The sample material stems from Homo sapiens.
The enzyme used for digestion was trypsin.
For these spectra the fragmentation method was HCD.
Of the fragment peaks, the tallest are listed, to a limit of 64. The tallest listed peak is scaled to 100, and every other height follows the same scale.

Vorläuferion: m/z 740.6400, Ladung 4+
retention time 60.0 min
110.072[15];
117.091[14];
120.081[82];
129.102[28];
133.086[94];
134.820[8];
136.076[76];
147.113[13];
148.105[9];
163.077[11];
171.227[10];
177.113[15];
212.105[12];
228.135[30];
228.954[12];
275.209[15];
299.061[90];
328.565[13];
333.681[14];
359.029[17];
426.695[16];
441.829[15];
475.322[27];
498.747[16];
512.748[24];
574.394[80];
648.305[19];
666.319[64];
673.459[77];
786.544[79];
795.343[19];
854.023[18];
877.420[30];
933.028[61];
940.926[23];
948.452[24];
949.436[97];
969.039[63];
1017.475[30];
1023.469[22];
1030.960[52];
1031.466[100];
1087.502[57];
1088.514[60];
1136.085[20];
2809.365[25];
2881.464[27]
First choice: AQEHSLPNFAGGQHFFEYLLVVSLKK (90%)
Modifications: none; Mass error: -2.8 ppm; Share of listed intensity explained: 60%; Bond coverage: 12 of 25; Protein: DENN domain-containing protein 2D (DENND2D, Q9H6A0); Protein positions: 39-64; Species: Homo sapiens
Matched peaks:
- 110.072: immonium H
- 120.081: immonium F
- 129.102: y1-18
- 136.076: immonium Y
- 147.113: y1
- 212.105: int PN
- 275.209: y2
- 475.322: y4
- 512.748: b9^2
- 574.394: y5
- 648.305: b6-18
- 666.319: b6
- 673.459: y6
- 786.544: y7
- 877.420: b8
- 933.028: y16^2
- 940.926: b17-17^2
- 949.436: b17^2
- 1030.960: b18^2
- 1031.466: b18^2+i
- 1087.502: b19^2